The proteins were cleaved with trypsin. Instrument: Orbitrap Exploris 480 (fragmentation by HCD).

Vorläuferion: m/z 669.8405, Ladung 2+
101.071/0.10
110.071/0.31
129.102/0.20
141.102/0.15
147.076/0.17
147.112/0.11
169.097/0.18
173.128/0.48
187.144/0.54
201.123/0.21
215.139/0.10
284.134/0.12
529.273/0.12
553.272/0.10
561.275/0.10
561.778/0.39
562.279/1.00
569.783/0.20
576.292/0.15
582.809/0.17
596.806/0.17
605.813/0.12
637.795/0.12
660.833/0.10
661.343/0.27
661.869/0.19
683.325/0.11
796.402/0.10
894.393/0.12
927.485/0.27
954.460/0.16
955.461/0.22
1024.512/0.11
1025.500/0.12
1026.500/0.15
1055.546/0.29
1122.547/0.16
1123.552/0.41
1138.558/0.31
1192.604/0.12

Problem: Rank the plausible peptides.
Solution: {"TVNDLLRDQHQ": "99%"}

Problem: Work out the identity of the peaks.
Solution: 101.07: imm(Q); 110.07: imm(H); 147.08: y1; 173.13: a2; 201.12: b2; 284.13: y2; 561.28: y9-NH3²⁺; 569.78: y9²⁺; 596.81: b10²⁺; 660.83: prec-H2O²⁺; 683.33: y5; 796.40: y6; 927.49: b8; 1024.51: y8; 1055.55: b9; 1138.56: y9; 1192.60: b10

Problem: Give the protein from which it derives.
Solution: DUF4301 family protein (DW712_11475, A0A414L9G5, Bacteroides intestinalis), residues 495 to 505; number of other genes with the same peptide: 3.